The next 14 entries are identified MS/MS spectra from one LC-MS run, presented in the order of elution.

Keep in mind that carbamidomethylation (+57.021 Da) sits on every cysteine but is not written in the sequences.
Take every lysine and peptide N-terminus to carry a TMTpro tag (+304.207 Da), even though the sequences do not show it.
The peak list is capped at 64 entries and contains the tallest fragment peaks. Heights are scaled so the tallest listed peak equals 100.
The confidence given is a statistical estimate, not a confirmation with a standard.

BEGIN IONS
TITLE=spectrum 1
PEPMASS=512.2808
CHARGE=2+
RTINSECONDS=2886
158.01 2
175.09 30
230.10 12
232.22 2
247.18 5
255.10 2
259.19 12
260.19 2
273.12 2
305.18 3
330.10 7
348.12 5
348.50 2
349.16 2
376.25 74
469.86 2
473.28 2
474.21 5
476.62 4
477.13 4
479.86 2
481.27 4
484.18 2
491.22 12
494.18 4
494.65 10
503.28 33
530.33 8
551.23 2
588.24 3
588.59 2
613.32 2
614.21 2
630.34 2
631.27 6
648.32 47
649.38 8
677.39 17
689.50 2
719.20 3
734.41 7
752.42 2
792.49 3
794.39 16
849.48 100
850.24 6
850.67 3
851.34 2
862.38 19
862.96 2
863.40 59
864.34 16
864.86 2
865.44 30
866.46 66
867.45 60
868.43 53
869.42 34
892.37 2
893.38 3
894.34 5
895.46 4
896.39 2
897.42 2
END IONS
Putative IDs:
* APGFGDR | 99%
Elemental formula: C39[13C]7H71N11[15N]2O13
Calculated monoisotopic mass: 1022.5470 Da
Mass error: +0.1 ppm
Share of listed intensity explained: 40%
Precursor neutral mass: 1022.547 Da
Peaks accounted for:
849.48 b6+
376.25 b1+
648.32 y6+
503.28 precursor-H2O++
175.09 y1+
677.39 b4+
530.33 b3+
330.10 y3-NH3+
734.41 b5+
631.27 y6-NH3+
477.13 y4-NH3+
494.18 y4+
473.28 b2+
630.34 y6-H2O+

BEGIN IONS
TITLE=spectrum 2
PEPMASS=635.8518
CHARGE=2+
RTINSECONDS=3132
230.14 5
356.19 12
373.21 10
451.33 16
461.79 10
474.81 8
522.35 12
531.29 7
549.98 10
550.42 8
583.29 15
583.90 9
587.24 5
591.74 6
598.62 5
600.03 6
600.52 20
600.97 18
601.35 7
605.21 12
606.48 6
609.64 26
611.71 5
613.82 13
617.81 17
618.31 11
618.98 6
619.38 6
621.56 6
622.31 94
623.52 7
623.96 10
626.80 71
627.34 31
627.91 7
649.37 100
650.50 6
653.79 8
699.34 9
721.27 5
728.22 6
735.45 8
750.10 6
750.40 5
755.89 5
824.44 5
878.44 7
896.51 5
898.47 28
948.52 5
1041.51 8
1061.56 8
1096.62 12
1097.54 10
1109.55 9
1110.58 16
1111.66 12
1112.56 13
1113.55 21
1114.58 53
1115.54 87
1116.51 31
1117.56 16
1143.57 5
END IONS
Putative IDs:
* TTDLYPTR | 90%
Elemental formula: C50[13C]7H92N12[15N]2O18
Calculated monoisotopic mass: 1269.6890 Da
Mass error: +0.1 ppm
Share of listed intensity explained: 34%
Source protein: Ectoine hydroxylase (KY5_1780, A0A291Q5I6)
Precursor neutral mass: 1269.689 Da
Peaks accounted for:
649.37 y5+
622.31 b3+
626.80 precursor-H2O++
898.47 b5+
356.19 y3-NH3+
1096.62 b7+
373.21 y3+
1097.54 b7+ iso1
735.45 b4+
650.50 y5+ iso1

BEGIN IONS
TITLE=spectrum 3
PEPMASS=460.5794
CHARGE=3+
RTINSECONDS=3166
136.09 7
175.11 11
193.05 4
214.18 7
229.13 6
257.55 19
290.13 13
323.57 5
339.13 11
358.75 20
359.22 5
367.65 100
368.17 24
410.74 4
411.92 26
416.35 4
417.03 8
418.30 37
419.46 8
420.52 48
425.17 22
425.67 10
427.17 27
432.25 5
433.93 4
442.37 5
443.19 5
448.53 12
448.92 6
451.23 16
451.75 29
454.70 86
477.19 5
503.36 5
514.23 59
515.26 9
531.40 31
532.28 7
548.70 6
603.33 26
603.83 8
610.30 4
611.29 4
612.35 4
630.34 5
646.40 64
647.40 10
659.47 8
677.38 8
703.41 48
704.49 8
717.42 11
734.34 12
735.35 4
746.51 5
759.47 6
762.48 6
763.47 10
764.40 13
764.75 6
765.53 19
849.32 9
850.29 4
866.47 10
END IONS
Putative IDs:
* LIDGYSHDR | 99%
Elemental formula: C54[13C]7H95N15[15N]2O19
Calculated monoisotopic mass: 1378.7166 Da
Mass error: -0.1 ppm
Share of listed intensity explained: 67%
Source protein: Mannosylglycerate hydrolase MGH1-like glycoside hydrolase domain-containing protein (KY5_0712, A0A291Q1W1)
Precursor neutral mass: 1378.716 Da
Peaks accounted for:
367.65 y6++
454.70 precursor-H2O+++
646.40 b3+
514.23 y4+
703.41 b4+
418.30 b1+
531.40 b2+
427.17 y3+
603.33 b8++
425.17 y7++
358.75 y6-H2O++
257.55 y4++
290.13 y2+
734.34 y6+
175.11 y1+
339.13 y5++
647.40 b3+ iso1
866.47 b5+
515.26 y4+ iso1
849.32 y7+
704.49 b4+ iso1
677.38 y5+
419.46 b1+ iso1
214.18 y3++
136.09 Y immonium
532.28 b2+ iso1
503.36 a2+
735.35 y6+ iso1
850.29 y7+ iso1
433.93 b5++

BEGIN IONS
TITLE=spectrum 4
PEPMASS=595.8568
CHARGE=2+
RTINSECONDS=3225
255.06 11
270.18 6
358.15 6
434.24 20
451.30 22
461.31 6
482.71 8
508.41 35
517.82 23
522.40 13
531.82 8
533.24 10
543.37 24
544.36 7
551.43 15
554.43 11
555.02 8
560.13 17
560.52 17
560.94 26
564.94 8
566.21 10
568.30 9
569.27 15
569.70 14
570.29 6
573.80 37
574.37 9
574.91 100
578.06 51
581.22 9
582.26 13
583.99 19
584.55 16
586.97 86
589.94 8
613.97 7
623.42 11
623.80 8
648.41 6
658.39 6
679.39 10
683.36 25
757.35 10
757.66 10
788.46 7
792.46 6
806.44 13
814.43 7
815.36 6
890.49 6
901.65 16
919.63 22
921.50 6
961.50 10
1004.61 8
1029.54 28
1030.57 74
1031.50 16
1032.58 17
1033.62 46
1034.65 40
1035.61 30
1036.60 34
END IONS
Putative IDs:
* EVATTLPR | 90%
Elemental formula: C46[13C]7H92N12[15N]2O16
Calculated monoisotopic mass: 1189.6991 Da
Mass error: -0.1 ppm
Share of listed intensity explained: 18%
Source protein: Amidase (KY5_0557, A0A291Q255)
Precursor neutral mass: 1189.699 Da
Peaks accounted for:
586.97 precursor-H2O++
919.63 b6+
434.24 b1+
901.65 b6-H2O+
569.27 y5-H2O+
806.44 b5+
255.06 y2-NH3+
533.24 b2+
757.35 y7+
788.46 b5-H2O+
658.39 y6+

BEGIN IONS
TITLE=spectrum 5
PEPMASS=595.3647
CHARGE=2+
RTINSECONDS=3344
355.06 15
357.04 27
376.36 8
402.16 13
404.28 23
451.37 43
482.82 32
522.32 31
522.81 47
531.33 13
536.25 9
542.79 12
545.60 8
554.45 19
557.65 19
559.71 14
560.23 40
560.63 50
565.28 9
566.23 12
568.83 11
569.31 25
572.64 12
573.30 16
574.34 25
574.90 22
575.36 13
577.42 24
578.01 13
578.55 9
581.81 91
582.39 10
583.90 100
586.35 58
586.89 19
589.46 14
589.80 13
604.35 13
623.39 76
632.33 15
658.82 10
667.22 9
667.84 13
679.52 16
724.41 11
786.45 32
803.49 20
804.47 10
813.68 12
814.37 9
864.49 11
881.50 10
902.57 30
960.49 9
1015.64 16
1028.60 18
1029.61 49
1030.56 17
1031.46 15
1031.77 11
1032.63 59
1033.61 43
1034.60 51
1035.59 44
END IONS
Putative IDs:
* VAEQAVLR | 90%
Elemental formula: C46[13C]7H93N13[15N]2O15
Calculated monoisotopic mass: 1188.7151 Da
Mass error: -0.2 ppm
Share of listed intensity explained: 11%
Source protein: Uncharacterized protein (KY5_2807, A0A291Q8L1)
Precursor neutral mass: 1188.715 Da
Peaks accounted for:
786.45 y7+
902.57 b6+
569.31 y5-NH3+
404.28 b1+
803.49 b5+
1015.64 b7+
604.35 b3+
804.47 b5+ iso1
376.36 a1+

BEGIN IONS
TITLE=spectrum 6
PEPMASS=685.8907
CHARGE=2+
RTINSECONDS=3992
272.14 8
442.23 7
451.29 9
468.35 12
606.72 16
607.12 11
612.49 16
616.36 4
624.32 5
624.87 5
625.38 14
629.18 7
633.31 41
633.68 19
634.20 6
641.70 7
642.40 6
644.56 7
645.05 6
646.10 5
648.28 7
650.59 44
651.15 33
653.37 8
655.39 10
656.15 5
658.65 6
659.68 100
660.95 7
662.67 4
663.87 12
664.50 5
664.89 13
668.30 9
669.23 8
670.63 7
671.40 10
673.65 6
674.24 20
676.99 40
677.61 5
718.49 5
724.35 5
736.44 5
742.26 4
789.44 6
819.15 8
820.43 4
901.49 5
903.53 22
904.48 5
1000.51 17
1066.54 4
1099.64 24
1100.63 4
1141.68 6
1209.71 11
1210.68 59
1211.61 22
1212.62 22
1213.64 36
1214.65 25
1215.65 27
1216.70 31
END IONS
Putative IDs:
* YGQTFVVPR | 90%
Elemental formula: C58[13C]7H100N14[15N]2O16
Calculated monoisotopic mass: 1369.7679 Da
Mass error: -0.7 ppm
Share of listed intensity explained: 18%
Source protein: Tryptophan--tRNA ligase (trpS, A0A291QDI3)
Precursor neutral mass: 1369.767 Da
Peaks accounted for:
676.99 precursor-H2O++
1099.64 b7+
903.53 y8+
1000.51 b6+
625.38 a3+
468.35 b1+
653.37 b3+
272.14 y2+
718.49 y6+
736.44 b4-H2O+
901.49 b5+
904.48 y8+ iso1
1100.63 b7+ iso1

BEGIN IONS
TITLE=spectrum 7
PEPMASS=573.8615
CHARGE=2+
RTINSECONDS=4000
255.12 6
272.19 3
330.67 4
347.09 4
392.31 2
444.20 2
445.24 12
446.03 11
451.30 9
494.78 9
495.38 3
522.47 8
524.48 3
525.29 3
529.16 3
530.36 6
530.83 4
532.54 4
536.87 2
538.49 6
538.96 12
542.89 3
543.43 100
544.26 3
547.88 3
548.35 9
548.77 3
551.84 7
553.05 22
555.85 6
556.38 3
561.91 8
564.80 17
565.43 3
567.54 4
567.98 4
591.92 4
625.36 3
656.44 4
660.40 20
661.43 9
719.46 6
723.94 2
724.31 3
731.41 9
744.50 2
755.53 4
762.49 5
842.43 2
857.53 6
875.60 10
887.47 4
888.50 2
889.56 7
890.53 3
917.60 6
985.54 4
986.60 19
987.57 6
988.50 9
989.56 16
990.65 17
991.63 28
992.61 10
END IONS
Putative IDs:
* SVGITLPR | 90%
Elemental formula: C45[13C]7H92N12[15N]2O14
Calculated monoisotopic mass: 1145.7093 Da
Mass error: -0.7 ppm
Share of listed intensity explained: 14%
Source protein: Putative secreted transglycosylase (KY5_3820c, A0A291QB95)
Precursor neutral mass: 1145.708 Da
Peaks accounted for:
564.80 precursor-H2O++
875.60 b6+
548.35 b3+
857.53 b6-H2O+
530.36 b3-H2O+
255.12 y2-NH3+
762.49 b5+
755.53 y7+
656.44 y6+
272.19 y2+
744.50 b5-H2O+
392.31 b1+

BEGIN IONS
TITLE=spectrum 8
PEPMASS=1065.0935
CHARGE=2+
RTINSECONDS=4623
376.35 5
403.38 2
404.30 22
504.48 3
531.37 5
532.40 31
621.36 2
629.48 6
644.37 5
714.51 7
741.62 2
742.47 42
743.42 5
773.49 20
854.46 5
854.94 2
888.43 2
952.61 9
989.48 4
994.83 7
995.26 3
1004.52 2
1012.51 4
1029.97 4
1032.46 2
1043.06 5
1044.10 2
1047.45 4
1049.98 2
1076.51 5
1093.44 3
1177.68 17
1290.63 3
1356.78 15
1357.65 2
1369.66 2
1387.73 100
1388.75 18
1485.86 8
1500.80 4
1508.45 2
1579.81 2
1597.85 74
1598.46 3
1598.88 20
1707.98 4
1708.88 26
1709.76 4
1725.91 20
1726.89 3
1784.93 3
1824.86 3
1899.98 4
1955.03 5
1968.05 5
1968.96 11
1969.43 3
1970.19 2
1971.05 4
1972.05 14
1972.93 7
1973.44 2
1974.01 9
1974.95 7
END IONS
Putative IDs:
* VQPIPITSTDEIGEVAR | 99%
Elemental formula: C87[13C]7H158N22[15N]2O31
Calculated monoisotopic mass: 2128.1700 Da
Mass error: +1.1 ppm
Share of listed intensity explained: 77%
Source protein: histidine kinase (KY5_5718c, A0A291QGU8)
Precursor neutral mass: 2128.172 Da
Peaks accounted for:
1387.73 y13+
1597.85 y15+
742.47 b4+
532.40 b2+
1708.88 y16-NH3+
404.30 b1+
1725.91 y16+
773.49 y7+
1388.75 y13+ iso1
1177.68 y11+
1356.78 b10+
952.61 b6+
1485.86 b11+
714.51 a4+
629.48 b3+
854.46 y16-H2O++
1955.03 b16+
376.35 a1+
743.42 b4+ iso1
531.37 y5+
644.37 y6+
1076.51 y10+
1707.98 y16-H2O+
1709.76 y16-NH3+ iso1
1500.80 y14+
989.48 y9+
1726.89 y16+ iso1
1784.93 b14+
1290.63 y12+
504.48 a2+
1369.66 y13-H2O+
1579.81 y15-H2O+
888.43 y8+
1357.65 b10+ iso1

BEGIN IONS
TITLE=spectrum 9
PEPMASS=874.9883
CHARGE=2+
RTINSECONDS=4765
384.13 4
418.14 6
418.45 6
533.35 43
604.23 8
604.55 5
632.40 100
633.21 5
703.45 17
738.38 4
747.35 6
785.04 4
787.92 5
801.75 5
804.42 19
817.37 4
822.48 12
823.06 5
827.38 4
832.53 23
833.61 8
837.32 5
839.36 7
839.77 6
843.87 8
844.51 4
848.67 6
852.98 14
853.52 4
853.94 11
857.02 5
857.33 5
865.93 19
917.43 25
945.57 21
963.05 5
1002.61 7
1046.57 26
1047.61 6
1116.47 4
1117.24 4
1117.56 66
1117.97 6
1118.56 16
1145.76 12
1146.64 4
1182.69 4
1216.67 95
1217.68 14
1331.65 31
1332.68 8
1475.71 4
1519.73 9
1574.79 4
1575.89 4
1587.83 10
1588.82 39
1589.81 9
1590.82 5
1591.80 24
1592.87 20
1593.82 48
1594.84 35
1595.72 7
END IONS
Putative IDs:
* LDAVELGDGSLTVR | 99%
Elemental formula: C69[13C]7H130N18[15N]2O26
Calculated monoisotopic mass: 1747.9641 Da
Mass error: -1.2 ppm
Share of listed intensity explained: 60%
Source protein: Beta-galactosidase (KY5_6360c, A0A291QIJ0)
Precursor neutral mass: 1747.962 Da
Peaks accounted for:
632.40 y6+
1216.67 y12+
1117.56 b8+
533.35 b2+
1331.65 y13+
1046.57 y10+
917.43 y9+
832.53 b5+
945.57 b6+
865.93 precursor-H2O++
804.42 y8+
703.45 b4+
1217.68 y12+ iso1
1145.76 y11+
604.23 b3+
833.61 b5+ iso1
1332.68 y13+ iso1
1002.61 b7+
418.45 b1+
747.35 y7+
1047.61 y10+ iso1
633.21 y6+ iso1
1574.79 b13+
1475.71 b12+
1575.89 b13+ iso1

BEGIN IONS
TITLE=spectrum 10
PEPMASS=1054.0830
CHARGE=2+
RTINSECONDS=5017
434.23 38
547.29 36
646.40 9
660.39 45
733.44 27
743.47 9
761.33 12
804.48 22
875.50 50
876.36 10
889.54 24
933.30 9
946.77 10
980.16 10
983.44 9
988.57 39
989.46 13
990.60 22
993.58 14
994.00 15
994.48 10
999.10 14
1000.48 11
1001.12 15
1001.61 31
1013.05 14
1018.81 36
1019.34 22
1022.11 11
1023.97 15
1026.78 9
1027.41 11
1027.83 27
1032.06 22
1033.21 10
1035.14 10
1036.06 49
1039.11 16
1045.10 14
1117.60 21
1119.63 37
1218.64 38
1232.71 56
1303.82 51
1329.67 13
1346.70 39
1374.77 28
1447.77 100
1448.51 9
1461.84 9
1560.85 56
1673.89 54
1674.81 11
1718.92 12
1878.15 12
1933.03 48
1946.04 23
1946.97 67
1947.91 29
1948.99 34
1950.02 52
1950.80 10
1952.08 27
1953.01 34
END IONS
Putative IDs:
* ELLTQTEIAASSAVVDR | 99%
Elemental formula: C84[13C]7H156N22[15N]2O32
Calculated monoisotopic mass: 2106.1493 Da
Mass error: +1.0 ppm
Share of listed intensity explained: 57%
Source protein: Polysaccharide chain length determinant N-terminal domain-containing protein (KY5_0164c, A0A291Q0S6)
Precursor neutral mass: 2106.151 Da
Peaks accounted for:
1447.77 y14+
1560.85 y15+
1232.71 b8+
1673.89 y16+
1303.82 b9+
875.50 y9+
1933.03 b16+
660.39 b3+
1346.70 y13+
988.57 y10+
434.23 b1+
1218.64 y12+
1119.63 b7+
547.29 b2+
1374.77 b10+
733.44 y7+ or a4+
889.54 b5+
990.60 b6+
804.48 y8+
1117.60 y11+
1045.10 precursor-H2O++
1329.67 y13-NH3+
989.46 y10+ iso1
1718.92 b14+
1674.81 y16+ iso1
876.36 y9+ iso1
646.40 y6+
1461.84 b11+
743.47 b4-H2O+

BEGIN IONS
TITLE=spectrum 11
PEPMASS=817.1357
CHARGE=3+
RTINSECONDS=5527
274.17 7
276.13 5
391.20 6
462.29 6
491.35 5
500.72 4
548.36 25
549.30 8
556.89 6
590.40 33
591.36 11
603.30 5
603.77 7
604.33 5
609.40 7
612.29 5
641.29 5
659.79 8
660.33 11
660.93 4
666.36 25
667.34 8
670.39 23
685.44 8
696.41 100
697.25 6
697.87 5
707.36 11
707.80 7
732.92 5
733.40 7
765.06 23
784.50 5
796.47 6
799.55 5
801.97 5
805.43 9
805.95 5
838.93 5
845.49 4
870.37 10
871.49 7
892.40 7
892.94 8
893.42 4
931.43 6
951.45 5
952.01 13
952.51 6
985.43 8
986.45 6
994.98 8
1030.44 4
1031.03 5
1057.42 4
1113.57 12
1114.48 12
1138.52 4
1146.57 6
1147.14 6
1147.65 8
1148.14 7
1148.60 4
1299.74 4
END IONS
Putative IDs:
* LADAGLATIEATSFVHPK | 90%
Elemental formula: C99[13C]14H183N23[15N]4O32
Calculated monoisotopic mass: 2448.3874 Da
Mass error: -0.9 ppm
Share of listed intensity explained: 20%
Source protein: Hydroxymethylglutaryl-CoA lyase (KY5_2918, A0A291Q8T9)
Precursor neutral mass: 2448.385 Da
Peaks accounted for:
548.36 y2+
666.36 b11++
952.01 b16++
660.33 y9++
707.36 b12-H2O++
685.44 y3+
549.30 y2+ iso1
931.43 y5+
604.33 b3+
784.50 y4+
845.49 b6+

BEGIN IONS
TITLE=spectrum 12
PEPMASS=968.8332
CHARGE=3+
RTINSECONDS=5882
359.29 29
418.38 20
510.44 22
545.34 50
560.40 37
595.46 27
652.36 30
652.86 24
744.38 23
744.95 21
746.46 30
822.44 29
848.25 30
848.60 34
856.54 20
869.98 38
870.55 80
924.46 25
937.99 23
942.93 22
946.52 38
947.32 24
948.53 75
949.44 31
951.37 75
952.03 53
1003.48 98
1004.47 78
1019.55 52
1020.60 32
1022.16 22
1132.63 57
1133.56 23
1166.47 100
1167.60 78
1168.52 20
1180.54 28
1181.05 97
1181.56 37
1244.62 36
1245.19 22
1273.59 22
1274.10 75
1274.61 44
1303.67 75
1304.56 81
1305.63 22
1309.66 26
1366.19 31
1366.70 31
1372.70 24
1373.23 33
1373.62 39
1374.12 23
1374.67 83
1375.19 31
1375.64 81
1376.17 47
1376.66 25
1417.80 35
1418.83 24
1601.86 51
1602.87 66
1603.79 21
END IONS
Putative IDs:
* LAAWSDAIGLDLAHYGTQGDADAIR | 99%
Elemental formula: C122[13C]7H199N33[15N]2O41
Calculated monoisotopic mass: 2903.4738 Da
Mass error: +1.4 ppm
Share of listed intensity explained: 59%
Source protein: Malonyl CoA-acyl carrier protein transacylase (KY5_2465, A0A291Q7L2)
Precursor neutral mass: 2903.478 Da
Peaks accounted for:
1166.47 y11+
1003.48 y10+
1181.05 b20++
1374.67 y13+
1167.60 y11+ iso1
1004.47 y10+ iso1
1303.67 y12+
948.53 b6+
951.37 b15++
1274.10 b22++
1602.87 y15+
1132.63 b8+
1019.55 b7+
1601.86 b13+
545.34 y5+
946.52 y9+
869.98 b14++
560.40 b3+
1417.80 b11+
1020.60 b7+ iso1
949.44 b6+ iso1
652.36 y12++
746.46 b4+
359.29 y3+
595.46 b9++
947.32 y9+ iso1
1418.83 b11+ iso1
1133.56 b8+ iso1
744.38 y14++
510.44 b7++
1603.79 y15+ iso1
418.38 b1+

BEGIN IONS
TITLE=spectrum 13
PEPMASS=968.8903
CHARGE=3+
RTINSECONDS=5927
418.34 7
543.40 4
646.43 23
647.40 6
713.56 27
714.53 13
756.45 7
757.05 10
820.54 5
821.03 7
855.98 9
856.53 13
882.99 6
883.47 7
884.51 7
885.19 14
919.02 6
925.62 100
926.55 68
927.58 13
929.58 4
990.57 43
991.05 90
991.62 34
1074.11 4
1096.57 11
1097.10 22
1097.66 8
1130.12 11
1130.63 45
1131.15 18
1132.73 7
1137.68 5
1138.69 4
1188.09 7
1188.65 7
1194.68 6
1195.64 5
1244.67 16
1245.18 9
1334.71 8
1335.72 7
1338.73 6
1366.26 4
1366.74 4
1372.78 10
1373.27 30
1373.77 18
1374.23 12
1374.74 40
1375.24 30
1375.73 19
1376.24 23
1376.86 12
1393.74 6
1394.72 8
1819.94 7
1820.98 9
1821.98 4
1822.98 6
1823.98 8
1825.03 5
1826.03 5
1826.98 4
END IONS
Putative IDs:
* LLDIAVRPVTEGAAGPDPDAILAAVR | 99%
Elemental formula: C123[13C]7H219N33[15N]2O39
Calculated monoisotopic mass: 2903.6405 Da
Mass error: +2.9 ppm
Share of listed intensity explained: 46%
Source protein: Putative aminotransferase (KY5_6710c, A0A291QJI4)
Precursor neutral mass: 2903.649 Da
Peaks accounted for:
925.62 y9+
991.05 b17++
926.55 y9+ iso1
713.56 y7+
646.43 b3+
1244.67 y25++
714.53 y7+ iso1
1096.57 b19++
1130.12 y23++
855.98 b14++
1820.98 y19+ iso1
1245.18 b22++
1819.94 y19+
418.34 b1+
756.45 b11++
1188.65 b21++
647.40 b3+ iso1
1194.68 y12+
1393.74 y15+
1195.64 y12+ iso1
1137.68 y11+
820.54 b13++
929.58 b6+
543.40 b7++
1138.69 y11+ iso1

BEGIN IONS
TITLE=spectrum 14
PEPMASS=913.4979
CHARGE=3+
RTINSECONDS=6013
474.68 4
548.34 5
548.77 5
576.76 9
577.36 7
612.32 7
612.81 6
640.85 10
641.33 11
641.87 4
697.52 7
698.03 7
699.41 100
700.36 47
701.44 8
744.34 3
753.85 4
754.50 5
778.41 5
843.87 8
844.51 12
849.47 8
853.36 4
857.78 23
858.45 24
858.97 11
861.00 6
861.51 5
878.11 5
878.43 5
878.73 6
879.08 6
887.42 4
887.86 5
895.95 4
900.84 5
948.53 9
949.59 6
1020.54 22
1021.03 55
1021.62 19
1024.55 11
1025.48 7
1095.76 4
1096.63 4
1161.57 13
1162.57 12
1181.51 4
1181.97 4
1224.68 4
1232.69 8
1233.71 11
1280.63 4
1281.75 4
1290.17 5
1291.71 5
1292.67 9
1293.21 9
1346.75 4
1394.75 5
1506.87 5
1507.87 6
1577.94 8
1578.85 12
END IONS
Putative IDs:
* TGSLDAVFGAGLIAHLPDPAENLR | 90%
Elemental formula: C116[13C]7H197N31[15N]2O37
Calculated monoisotopic mass: 2737.4724 Da
Mass error: -0.2 ppm
Share of listed intensity explained: 54%
Source protein: Putative methyltransferase (KY5_0541, A0A291Q1G1)
Precursor neutral mass: 2737.472 Da
Peaks accounted for:
699.41 y6+
1021.03 b18++
700.36 y6+ iso1
858.45 b15++
1161.57 y10+
1162.57 y10+ iso1
1024.55 y9+
640.85 b11++
576.76 b9++
948.53 b7+
1232.69 y11+
1577.94 b14+
849.47 b6+
697.52 b12++
1025.48 y9+ iso1
949.59 b7+ iso1
1507.87 b13+ iso1
1506.87 b13+
778.41 b5+
1280.63 b11+
1281.75 b11+ iso1
895.95 y17++

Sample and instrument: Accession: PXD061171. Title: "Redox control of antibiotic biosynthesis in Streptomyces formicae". Sampled organism(s): Streptomyces formicae. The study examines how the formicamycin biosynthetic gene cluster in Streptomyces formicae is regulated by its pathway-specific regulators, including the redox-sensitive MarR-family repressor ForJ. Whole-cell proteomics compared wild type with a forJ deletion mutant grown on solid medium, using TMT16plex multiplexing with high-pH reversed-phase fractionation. Conditions of this sample: material: whole-cell biomass; medium: SFM agar; time: 5 days growth. For digestion, trypsin was used. The mass spectrometer used was Orbitrap Eclipse, with CID as the fragmentation method. Fragment tolerance: 0.5 m/z.